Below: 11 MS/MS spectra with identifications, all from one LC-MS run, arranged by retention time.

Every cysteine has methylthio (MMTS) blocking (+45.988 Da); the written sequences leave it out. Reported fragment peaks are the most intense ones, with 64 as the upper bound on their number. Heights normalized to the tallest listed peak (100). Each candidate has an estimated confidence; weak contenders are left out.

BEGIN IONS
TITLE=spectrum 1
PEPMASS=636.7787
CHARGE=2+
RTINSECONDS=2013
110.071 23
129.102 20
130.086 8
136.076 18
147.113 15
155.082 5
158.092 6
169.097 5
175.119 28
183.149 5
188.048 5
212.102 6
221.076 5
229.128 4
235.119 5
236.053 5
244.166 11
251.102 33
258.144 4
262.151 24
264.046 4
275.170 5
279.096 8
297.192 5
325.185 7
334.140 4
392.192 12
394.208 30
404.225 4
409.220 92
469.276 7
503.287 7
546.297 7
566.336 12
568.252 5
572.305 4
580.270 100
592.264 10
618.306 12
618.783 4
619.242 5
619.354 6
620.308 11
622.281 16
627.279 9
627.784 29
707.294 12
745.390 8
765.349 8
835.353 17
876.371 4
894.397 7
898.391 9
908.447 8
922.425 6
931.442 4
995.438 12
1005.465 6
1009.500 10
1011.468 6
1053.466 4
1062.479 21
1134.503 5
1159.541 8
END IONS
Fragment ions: y1 at 175.119, y3 at 404.225, y4 at 503.287, y6 at 745.390, y7 at 908.447, y8 at 1009.500, b2 at 264.046, y1-17 at 158.092, a2 at 236.053, imm Y at 136.076
Hits:
  NCTYNQVQTR (0.90)

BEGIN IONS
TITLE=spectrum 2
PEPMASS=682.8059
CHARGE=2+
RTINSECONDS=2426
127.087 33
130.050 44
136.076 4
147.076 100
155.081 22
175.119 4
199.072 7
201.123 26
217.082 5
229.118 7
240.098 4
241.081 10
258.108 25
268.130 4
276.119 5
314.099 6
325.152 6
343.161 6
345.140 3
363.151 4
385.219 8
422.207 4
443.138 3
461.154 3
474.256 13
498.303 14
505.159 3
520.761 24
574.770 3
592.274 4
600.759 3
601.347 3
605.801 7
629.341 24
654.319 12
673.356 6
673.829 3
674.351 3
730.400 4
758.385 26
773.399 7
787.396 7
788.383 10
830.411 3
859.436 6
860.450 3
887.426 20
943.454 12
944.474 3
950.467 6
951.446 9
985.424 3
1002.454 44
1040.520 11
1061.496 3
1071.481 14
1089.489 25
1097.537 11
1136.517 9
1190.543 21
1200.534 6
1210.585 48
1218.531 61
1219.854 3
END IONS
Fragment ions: y1 at 147.076, y2 at 276.119, y3 at 363.151, b3 at 385.219, b4 at 498.303, b5 at 629.341, b6 at 758.385, b7 at 887.426, b8 at 1002.454, b9 at 1089.489, b10 at 1218.531, y1-17 at 130.050, y2-18 at 258.108, y3-18 at 345.140, y4-17 at 461.154, b8-17 at 985.424, b9-18 at 1071.481, b10-18(2+) at 600.759, a5 at 601.347, a7 at 859.436, a9 at 1061.496, internal SE-18 at 199.072, internal VE-28 at 201.123, internal SE at 217.082, internal VE at 229.118, internal MEED at 505.159
Hits:
  RVEIMEEDSEQ (0.99)

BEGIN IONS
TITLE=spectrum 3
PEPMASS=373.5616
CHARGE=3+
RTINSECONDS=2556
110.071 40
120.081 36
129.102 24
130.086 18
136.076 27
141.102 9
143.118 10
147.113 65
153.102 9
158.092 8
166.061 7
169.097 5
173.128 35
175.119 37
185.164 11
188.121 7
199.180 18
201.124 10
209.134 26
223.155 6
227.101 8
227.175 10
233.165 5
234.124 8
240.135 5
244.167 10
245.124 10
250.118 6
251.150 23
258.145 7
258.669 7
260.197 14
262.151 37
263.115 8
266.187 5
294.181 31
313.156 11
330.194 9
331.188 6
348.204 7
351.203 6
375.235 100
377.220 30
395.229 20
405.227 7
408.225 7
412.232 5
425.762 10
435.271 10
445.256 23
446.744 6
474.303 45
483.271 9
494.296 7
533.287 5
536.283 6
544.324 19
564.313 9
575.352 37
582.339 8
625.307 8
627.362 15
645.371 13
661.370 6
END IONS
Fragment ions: y1 at 175.119, y2 at 262.151, y3 at 375.235, y3(2+) at 188.121, y4 at 474.303, y5 at 575.352, b2 at 251.150, b3 at 348.204, b4 at 445.256, b5 at 544.324, b6 at 645.371, y1-17 at 158.092, y2-17 at 245.124, y8-18(2+) at 425.762, b3-18 at 330.194, b6-18 at 627.362, a2 at 223.155, internal VT-28 at 173.128, internal VT at 201.124, internal PPV at 294.181, internal PPVT at 395.229, internal PPVTV at 494.296, imm H at 110.071
Hits:
  LHPPVTVISR (0.99)

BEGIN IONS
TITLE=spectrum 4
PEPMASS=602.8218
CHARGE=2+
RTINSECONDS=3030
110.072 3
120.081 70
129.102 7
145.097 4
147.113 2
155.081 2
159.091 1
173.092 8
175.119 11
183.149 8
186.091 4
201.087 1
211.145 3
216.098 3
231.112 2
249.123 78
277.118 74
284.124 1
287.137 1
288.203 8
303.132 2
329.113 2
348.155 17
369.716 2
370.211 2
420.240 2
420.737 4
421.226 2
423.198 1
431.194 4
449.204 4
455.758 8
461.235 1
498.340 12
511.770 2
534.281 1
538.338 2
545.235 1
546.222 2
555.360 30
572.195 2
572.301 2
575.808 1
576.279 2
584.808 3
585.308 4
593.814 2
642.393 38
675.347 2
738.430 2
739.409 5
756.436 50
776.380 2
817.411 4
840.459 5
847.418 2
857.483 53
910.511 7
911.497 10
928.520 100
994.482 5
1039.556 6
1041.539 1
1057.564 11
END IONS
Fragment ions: y1 at 175.119, y2 at 288.203, y4 at 498.340, y5 at 555.360, y6 at 642.393, y7 at 756.436, y8 at 857.483, y9 at 928.520, y10 at 1057.564, b2 at 277.118, b3 at 348.155, b4 at 449.204, y5-17 at 538.338, y7-18 at 738.430, y7-17 at 739.409, y7-18(2+) at 369.716, y7-17(2+) at 370.211, y8-17 at 840.459, y8-18(2+) at 420.240, y8-17(2+) at 420.737, y9-18 at 910.511, y9-17 at 911.497, y9-18(2+) at 455.758, y10-18 at 1039.556, b4-18 at 431.194, b5-18 at 545.235, b5-17 at 546.222, a2 at 249.123, p-18(2+) at 593.814, internal AT-28 at 145.097, internal GP at 155.081, internal AT at 173.092, internal PI-28 at 183.149, internal EA at 201.087, internal PI at 211.145, internal TN at 216.098, internal ATN at 287.137, internal TNS at 303.132, imm F at 120.081
Hits:
  FEATNSGPILR (0.99)

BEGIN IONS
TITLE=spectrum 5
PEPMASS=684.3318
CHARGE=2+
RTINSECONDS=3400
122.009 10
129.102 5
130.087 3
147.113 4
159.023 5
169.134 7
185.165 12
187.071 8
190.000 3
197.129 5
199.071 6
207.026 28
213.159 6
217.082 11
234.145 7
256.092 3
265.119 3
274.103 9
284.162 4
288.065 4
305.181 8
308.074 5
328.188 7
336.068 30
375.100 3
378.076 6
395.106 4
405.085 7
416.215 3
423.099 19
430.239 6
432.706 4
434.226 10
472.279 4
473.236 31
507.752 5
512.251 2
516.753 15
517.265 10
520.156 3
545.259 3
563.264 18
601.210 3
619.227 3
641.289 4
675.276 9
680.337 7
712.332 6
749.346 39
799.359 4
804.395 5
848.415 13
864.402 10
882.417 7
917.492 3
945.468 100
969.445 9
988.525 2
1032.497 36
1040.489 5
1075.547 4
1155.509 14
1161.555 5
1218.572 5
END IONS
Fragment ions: y1 at 147.113, y4 at 472.279, y7 at 804.395, y9 at 988.525, y10 at 1075.547, y1-18 at 129.102, y1-17 at 130.087, a2 at 265.119
Hits:
  EYSALSNMPVEK (0.90)
Apparently also in the isolation window: CGESPVWEEASK, charge 2, m/z 684.29; its peaks: b2 at 207.026, y2 at 234.145, y3 at 305.181, b3 at 336.068, b4 at 423.099, y4 at 434.226, b5 at 520.156, b6 at 619.227, y6 at 749.346, y7 at 848.415, y8 at 945.468, y9 at 1032.497, y10 at 1161.555, y11 at 1218.572

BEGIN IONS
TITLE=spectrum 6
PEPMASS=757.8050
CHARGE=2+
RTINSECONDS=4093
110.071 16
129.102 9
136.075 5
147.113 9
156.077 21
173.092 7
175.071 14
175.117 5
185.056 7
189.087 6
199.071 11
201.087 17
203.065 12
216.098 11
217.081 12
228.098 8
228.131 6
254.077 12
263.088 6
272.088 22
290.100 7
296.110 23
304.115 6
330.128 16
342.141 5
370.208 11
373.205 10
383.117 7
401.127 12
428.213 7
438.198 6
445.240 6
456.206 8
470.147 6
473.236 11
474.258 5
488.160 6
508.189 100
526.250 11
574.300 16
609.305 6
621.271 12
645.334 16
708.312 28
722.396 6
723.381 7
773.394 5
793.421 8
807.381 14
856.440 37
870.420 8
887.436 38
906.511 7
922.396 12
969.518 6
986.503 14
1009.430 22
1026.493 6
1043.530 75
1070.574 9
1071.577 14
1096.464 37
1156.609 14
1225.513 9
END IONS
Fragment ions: y1 at 147.113, y2 at 296.110, y4 at 508.189, y5 at 621.271, y6 at 708.312, y7 at 807.381, y8 at 922.396, y9 at 1009.430, y10 at 1096.464, y11 at 1225.513, b2 at 203.065, b3 at 290.100, y1-18 at 129.102, b2-18 at 185.056, b3-18 at 272.088, b4-18 at 401.127, b5-18 at 488.160, a2 at 175.071, internal SSE at 304.115
Hits:
  DSSESSDVSLPDCK (0.99)
Apparently also in the isolation window: AEEITIPADVTPEK, charge 2, m/z 756.90; its peaks: b2 at 201.087, b3 at 330.128, y3 at 373.205, y4 at 474.258, y8 at 856.440, y9 at 969.518, y10 at 1070.574

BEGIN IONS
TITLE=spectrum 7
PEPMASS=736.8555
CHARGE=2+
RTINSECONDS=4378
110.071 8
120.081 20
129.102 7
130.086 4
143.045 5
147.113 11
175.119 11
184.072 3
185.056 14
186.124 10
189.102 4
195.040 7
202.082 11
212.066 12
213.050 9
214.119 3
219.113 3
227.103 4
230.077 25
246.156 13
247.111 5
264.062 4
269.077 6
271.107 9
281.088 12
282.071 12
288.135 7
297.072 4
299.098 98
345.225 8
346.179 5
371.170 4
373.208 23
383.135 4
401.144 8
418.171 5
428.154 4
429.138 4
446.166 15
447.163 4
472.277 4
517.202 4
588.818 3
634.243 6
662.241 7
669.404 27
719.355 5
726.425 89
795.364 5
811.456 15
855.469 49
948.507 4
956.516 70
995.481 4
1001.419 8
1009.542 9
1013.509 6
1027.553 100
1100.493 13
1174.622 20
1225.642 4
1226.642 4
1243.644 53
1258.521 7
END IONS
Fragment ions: y1 at 147.113, y3 at 373.208, y4 at 472.277, y7 at 811.456, y8 at 948.507, y10(2+) at 588.818, b2 at 297.072, b5 at 662.241, b8 at 1001.419, b9 at 1100.493, y1-18 at 129.102, y1-17 at 130.086, a2 at 269.077, a5 at 634.243, imm H at 110.071, imm F at 120.081
Hits:
  FCLDHPLEVPEK (0.90)

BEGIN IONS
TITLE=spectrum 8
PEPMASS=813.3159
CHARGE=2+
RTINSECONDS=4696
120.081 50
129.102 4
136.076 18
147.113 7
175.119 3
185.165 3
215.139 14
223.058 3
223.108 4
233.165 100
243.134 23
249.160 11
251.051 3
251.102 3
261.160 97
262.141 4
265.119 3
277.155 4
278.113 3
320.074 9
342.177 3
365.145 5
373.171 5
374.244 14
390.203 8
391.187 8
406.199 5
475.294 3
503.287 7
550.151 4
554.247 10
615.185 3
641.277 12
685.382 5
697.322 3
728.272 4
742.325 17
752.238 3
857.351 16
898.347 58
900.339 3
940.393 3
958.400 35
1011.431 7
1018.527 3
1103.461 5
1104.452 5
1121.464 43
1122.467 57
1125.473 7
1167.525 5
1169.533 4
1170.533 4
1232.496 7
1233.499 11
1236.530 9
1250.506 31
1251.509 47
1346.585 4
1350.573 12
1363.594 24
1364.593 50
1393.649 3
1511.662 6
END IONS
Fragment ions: y1 at 147.113, y8 at 898.347, y9 at 1011.431, y10 at 1125.473, b2 at 251.051, b5 at 615.185, b6 at 728.272, y1-18 at 129.102, b3-18 at 320.074, a2 at 223.058, imm Y at 136.076
Hits:
  CTSYNIPCTSDMAK (0.90)

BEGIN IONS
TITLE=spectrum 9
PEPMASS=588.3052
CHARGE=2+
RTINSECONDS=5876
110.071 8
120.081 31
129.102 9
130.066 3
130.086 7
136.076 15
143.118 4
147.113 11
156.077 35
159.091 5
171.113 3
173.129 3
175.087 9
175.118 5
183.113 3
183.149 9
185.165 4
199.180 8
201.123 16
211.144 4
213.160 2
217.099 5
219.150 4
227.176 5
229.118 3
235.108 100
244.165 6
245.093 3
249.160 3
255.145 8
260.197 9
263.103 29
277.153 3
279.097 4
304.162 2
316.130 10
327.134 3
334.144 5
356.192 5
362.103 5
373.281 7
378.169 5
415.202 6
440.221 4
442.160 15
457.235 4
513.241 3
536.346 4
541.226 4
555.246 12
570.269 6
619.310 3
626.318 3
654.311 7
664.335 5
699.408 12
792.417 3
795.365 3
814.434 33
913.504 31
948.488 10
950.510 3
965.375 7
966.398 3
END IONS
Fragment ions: y1 at 147.113, y2 at 260.197, y3 at 373.281, y4 at 536.346, y5 at 699.408, y6 at 814.434, y7 at 913.504, b2 at 263.103, y1-18 at 129.102, y1-17 at 130.086, b2-18 at 245.093, a2 at 235.108, internal LI-28 at 199.180, internal LI at 227.176, internal YL-28 at 249.160, internal YL at 277.153, internal DY at 279.097, internal YY at 327.134, internal VDY at 378.169, internal YYL at 440.221, internal DYY at 442.160, internal VDYY at 541.226, internal DYYL at 555.246, imm F at 120.081, imm Y at 136.076
Hits:
  DFVDYYLIK (0.99)

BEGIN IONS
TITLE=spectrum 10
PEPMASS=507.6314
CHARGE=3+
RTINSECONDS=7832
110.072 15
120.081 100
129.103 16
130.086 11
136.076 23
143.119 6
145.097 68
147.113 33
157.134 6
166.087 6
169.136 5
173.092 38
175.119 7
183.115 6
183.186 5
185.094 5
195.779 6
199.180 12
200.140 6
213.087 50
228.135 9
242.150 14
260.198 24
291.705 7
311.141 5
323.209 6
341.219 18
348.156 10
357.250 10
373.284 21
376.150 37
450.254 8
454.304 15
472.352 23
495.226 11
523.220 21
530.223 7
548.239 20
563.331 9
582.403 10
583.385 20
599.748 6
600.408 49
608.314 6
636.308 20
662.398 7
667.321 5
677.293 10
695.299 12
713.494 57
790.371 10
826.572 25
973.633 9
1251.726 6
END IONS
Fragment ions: y1 at 147.113, y2 at 260.198, y3 at 373.284, y4 at 472.352, y5 at 600.408, y6 at 713.494, y6(2+) at 357.250, y7 at 826.572, y8 at 973.633, y10 at 1251.726, b2 at 173.092, b5 at 548.239, b6 at 695.299, y1-18 at 129.103, y1-17 at 130.086, y5-17 at 583.385, b5-18 at 530.223, b6-18 at 677.293, b7-18 at 790.371, a2 at 145.097, a3 at 242.150, internal PD-28 at 185.094, internal QV-28 at 200.140, internal PD at 213.087, internal QV at 228.135, internal YF at 311.141, internal LQV at 341.219, internal PDY at 376.150, internal LLQV at 454.304, internal PDYF at 523.220, internal PDYFL at 636.308, imm F at 120.081, imm Y at 136.076
Hits:
  TAPDYFLLQVLLK (0.99)

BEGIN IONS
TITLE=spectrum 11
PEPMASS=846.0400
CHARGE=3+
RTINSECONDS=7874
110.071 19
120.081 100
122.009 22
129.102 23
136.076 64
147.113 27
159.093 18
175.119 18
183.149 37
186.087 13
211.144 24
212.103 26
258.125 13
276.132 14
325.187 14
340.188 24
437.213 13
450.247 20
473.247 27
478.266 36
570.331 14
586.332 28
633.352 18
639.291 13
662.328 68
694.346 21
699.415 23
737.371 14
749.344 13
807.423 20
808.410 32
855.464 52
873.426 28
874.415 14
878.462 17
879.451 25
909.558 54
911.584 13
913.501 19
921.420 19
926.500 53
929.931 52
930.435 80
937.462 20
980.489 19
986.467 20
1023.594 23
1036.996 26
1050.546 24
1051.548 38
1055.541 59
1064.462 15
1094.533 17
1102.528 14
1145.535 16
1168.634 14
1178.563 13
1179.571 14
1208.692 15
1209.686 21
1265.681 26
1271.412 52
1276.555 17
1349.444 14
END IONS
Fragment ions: y1 at 147.113, y4 at 570.331, y7 at 855.464, y8 at 926.500, y9 at 1055.541, y10 at 1168.634, y11 at 1265.681, y11(2+) at 633.352, y16(2+) at 929.931, b2 at 258.125, b11 at 1271.412, y1-18 at 129.102, y16-17(2+) at 921.420, internal NPL at 325.187, internal PLE at 340.188, imm F at 120.081, imm Y at 136.076, imm W at 159.093, y16(2+) isotope at 930.435
Hits:
  AWGSEM(ox)NCDTNPLEAGLDYFIK (0.90)

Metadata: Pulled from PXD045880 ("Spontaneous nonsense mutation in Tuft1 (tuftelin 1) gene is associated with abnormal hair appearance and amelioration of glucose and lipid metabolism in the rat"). The sample derives from Rattus norvegicus. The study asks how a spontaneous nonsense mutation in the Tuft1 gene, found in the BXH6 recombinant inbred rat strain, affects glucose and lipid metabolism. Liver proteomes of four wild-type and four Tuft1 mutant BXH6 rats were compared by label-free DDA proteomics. Experimental condition: strain: BXH6 recombinant inbred; material: liver; genotype: wild type. enzyme=trypsin. Precursors were fragmented using HCD; instrument: Orbitrap Exploris 480.